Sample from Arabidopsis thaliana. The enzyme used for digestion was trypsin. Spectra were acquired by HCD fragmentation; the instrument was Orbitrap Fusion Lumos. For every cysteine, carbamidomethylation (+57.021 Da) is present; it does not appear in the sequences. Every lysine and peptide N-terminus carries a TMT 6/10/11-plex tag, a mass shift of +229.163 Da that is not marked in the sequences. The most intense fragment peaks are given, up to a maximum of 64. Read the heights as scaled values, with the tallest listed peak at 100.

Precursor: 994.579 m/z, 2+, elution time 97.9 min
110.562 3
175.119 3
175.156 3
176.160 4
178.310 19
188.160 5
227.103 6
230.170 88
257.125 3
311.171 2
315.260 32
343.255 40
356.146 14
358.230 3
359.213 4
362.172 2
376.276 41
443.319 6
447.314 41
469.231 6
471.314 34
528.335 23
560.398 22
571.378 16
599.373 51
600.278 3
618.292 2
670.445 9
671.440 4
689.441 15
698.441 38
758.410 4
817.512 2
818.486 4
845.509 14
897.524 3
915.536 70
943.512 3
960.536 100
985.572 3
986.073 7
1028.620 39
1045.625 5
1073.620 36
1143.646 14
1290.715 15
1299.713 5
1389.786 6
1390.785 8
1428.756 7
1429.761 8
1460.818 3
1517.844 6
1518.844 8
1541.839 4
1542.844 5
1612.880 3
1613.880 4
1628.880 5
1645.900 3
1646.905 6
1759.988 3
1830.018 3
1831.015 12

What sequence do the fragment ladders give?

The precursor at m/z 994.579 with charge 2+ has a neutral mass of 1987.143 Da.

y ladder, starting at 19.018 for water plus a proton, read from the C-terminus:
y1 376.276: +357.258 = K(+229.16)
y2 447.314: +71.038 = A
y3 560.398: +113.084 = L/I
y4 689.441: +129.043 = E
y5 818.486: +129.045 = E
y6 915.536: +97.050 = P
y7 1028.620: +113.084 = L/I
y8 1143.646: +115.026 = D
y9 1290.715: +147.069 = F
y10 1389.786: +99.071 = V
y11 1460.818: +71.032 = A
y12 1517.844: +57.026 = G
y13 1645.900: +128.056 = Q
Last y -> MH+ (whole peptide): 342.25 = L/I with the terminal +229.16

With a proton (1.007) as the starting point, the b ladder from the N-terminus reads:
b1 343.255: +342.248 = L/I with the terminal +229.16
b2 471.314: +128.059 = Q
b3 528.335: +57.021 = G
b4 599.373: +71.038 = A
b5 698.441: +99.068 = V
b6 845.509: +147.068 = F
b7 960.536: +115.027 = D
b8 1073.620: +113.084 = L/I
b10 1299.713: +226.093 = a gap that fits E + P (order open)
b11 1428.756: +129.043 = E
b12 1541.839: +113.083 = L/I
b13 1612.880: +71.041 = A
Step from the last b ion to MH+ less water: 357.26 = K(+229.16)

The matched sequence, IQGAVFDLPEEIAK, has a theoretical mass of 1987.140 Da. Telling L from I takes more than these masses.

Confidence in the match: 0.99
Fragment assignments:
ion	m/z
b7	960.536
tag ion	230.170
y6	915.536
b4	599.373
y2	447.314
y1	376.276
b1	343.255
y7	1028.620
b5	698.441
b8	1073.620
b2	471.314
a1	315.260
b3	528.335
y3	560.398
a4	571.378
y9	1290.715
y4	689.441
internal-PEE	356.146
b6	845.509
y8	1143.646
a5	670.445
y12 M+1	1518.844
y10 M+1	1390.785
b11 M+1	1429.761
b11	1428.756
parent-17^2	986.073
y10	1389.786
internal-PE	227.103
internal-LPEE	469.231
a2	443.319
y12	1517.844
b10	1299.713
a8	1045.625
y13-17	1628.880
b12 M+1	1542.844
b12	1541.839
b13 M+1	1613.880
y5	818.486
b13	1612.880
parent-18^2	985.572
y11	1460.818
y13	1645.900
b7-17	943.512
internal-QGA	257.125
y6-18	897.524
internal-VFD	362.172
a6	817.512